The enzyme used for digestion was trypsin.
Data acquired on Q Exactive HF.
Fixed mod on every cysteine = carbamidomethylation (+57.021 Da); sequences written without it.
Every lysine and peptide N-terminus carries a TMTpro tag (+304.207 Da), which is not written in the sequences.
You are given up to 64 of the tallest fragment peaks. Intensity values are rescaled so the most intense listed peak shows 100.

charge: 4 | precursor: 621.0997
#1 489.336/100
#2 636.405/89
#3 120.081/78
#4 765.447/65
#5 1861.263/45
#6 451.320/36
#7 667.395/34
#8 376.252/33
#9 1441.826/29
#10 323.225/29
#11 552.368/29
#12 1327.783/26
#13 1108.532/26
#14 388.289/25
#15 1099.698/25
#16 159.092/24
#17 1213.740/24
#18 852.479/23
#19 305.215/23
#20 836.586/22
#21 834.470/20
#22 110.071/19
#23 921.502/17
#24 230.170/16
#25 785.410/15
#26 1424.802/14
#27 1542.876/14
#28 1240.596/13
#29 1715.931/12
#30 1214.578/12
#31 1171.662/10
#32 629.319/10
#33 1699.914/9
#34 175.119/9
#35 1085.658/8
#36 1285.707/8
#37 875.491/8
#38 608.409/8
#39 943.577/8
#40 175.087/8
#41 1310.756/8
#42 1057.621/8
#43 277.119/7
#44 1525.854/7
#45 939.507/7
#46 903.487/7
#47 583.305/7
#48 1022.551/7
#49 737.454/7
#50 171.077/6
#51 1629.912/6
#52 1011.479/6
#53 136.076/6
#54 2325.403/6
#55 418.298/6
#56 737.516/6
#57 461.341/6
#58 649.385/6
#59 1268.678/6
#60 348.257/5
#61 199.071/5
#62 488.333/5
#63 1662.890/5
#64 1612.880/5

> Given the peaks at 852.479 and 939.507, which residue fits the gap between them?
It works out to 87.028, which fits serine (S) (residue mass 87.032).

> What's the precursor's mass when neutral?
Subtract 1.00728 from the m/z and multiply the result by 4: 2480.370 Da.

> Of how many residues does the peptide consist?
Peptide length = 14 residues.

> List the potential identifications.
{"ALFESSTNNNKDTK": 0.99}

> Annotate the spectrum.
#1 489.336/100 b2
#2 636.405/89 b3
#3 120.081/78 F immonium
#4 765.447/65 b4
#5 1861.263/45 ?
#6 451.320/36 y1
#7 667.395/34 y3
#8 376.252/33 b1
#9 1441.826/29 y7
#10 323.225/29 ?
#11 552.368/29 y2
#12 1327.783/26 y6
#13 1108.532/26 ?
#14 388.289/25 ?
#15 1099.698/25 y4
#16 159.092/24 ?
#17 1213.740/24 y5
#18 852.479/23 b5
#19 305.215/23 tag ion
#20 836.586/22 ?
#21 834.470/20 b5-H2O
#22 110.071/19 ?
#23 921.502/17 b6-H2O
#24 230.170/16 ?
#25 785.410/15 ?
#26 1424.802/14 y7-NH3
#27 1542.876/14 y8
#28 1240.596/13 ?
#29 1715.931/12 ?
#30 1214.578/12 ?
#31 1171.662/10 ?
#32 629.319/10 ?
#33 1699.914/9 y10-NH3
#34 175.119/9 ?
#35 1085.658/8 ?
#36 1285.707/8 ?
#37 875.491/8 ?
#38 608.409/8 a3
#39 943.577/8 ?
#40 175.087/8 ?
#41 1310.756/8 y6-NH3
#42 1057.621/8 ?
#43 277.119/7 internal FE
#44 1525.854/7 y8-NH3
#45 939.507/7 b6
#46 903.487/7 ?
#47 583.305/7 ?
#48 1022.551/7 b7-H2O
#49 737.454/7 a4
#50 171.077/6 ?
#51 1629.912/6 y9
#52 1011.479/6 ?
#53 136.076/6 ?
#54 2325.403/6 ?
#55 418.298/6 ?
#56 737.516/6 ?
#57 461.341/6 a2
#58 649.385/6 y3-H2O
#59 1268.678/6 ?
#60 348.257/5 a1
#61 199.071/5 ?
#62 488.333/5 ?
#63 1662.890/5 ?
#64 1612.880/5 y9-NH3

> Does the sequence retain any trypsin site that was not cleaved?
1, located after K11.

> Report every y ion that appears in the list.
y1, y2, y3, y4, y5, y6, y7, y8 and y9.

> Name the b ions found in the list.
b1, b2, b3, b4, b5 and b6.